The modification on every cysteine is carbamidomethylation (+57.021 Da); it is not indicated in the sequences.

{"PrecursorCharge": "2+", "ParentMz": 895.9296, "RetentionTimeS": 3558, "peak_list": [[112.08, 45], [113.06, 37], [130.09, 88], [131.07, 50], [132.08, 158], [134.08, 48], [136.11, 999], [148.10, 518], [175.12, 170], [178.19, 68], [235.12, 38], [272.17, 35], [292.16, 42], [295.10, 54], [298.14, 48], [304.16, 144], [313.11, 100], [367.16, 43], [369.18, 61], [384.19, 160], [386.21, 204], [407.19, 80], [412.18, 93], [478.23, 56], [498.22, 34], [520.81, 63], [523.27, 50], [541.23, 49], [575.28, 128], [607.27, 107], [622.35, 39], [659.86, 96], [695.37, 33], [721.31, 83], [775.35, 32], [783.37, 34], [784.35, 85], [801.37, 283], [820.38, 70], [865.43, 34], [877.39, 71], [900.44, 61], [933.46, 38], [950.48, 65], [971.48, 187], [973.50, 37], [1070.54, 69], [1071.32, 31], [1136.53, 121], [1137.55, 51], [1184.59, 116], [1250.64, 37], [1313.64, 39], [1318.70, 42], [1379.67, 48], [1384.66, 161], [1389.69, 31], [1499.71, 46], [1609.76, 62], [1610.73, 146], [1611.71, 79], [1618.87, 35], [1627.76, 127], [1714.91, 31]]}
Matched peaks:
175.12,y1 +R
304.16,y2 +E
575.28,y5 +AAE
801.37,y7 +PE
900.44,y8 +V
971.48,y9 +A
1070.54,y10 +V
1184.59,y11 +N
1313.64,y12 +E
1384.66,y13 +A
1499.71,y14 +D
1627.76,y15 +Q
292.16,b2 +(me2+4)-MQ
407.19,b3 +D
478.23,b4 +A
607.27,b5 +E
721.31,b6 +N
820.38,b7 +V
783.37,y7-H2O
784.35,y7-NH3
1609.76,y15-H2O
1610.73,y15-NH3
136.11,a1
298.14,int. PEA
369.18,int. PEAA
498.22,int. PEAAE
Interpretation: (me2+4)-MQDAENVAVPEAAEER 90%
Modified residues: a deuterated dimethyl label on the N-terminus; Elemental formula: C73H115[2H]4N21O29S; Precursor mass error: -0.4 ppm; Bonds covered: 12 of 15; Protein: Eukaryotic translation initiation factor 3 subunit B (Eif3b, Q8JZQ9); Protein positions: 1-16; Taxon: Mus musculus

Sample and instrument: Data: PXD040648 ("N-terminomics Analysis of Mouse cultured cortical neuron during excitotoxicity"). Sampled organism(s): Mus musculus. Conditions of this sample: strain: C57BL/6; material: primary cortical neurons (embryonic, 7 days in vitro); medium: neurobasal medium with B27; extract: N-terminal peptide enrichment (TAILS); fraction: fraction 1. Enzyme used for proteolysis: trypsin. Fragmentation: HCD; instrument: LTQ Orbitrap.